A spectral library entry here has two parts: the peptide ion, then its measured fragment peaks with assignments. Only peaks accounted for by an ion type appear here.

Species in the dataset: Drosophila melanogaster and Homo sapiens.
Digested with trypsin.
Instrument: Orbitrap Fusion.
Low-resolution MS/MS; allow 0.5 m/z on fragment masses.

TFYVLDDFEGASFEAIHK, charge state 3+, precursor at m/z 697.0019
120.10 38 imm. F
129.10 13 y1-H2O
136.03 32 imm. Y
147.11 15 y1
221.06 100 a2
235.10 31 y4(2+)
249.11 40 b2
284.17 20 y2
397.12 8 y3
412.16 12 b3
468.21 9 y4
594.27 10 b10(2+)
597.29 7 y5
676.30 8 y12(2+)
733.29 9 y13(2+)
744.32 7 y6
789.77 18 y14(2+)
813.40 11 y7-H2O
831.32 24 y7
839.47 8 y15(2+)
920.93 18 y16(2+)
959.38 26 y9
960.38 10 y9 13C
1088.41 13 y10
1089.38 7 y10 13C
1187.55 7 b10
Estimated probability: 99%

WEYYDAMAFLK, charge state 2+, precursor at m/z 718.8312
120.09 100 imm. F
129.12 47 y1-H2O
136.06 82 imm. Y
147.03 30 y1
260.11 21 y2
288.11 60 a2
316.08 70 b2
407.18 21 y3
479.08 17 b3
609.37 18 y5
680.33 20 y6
795.36 35 y7
958.38 56 y8
1121.44 50 y9
1122.38 26 y9 13C
Estimated probability: 99%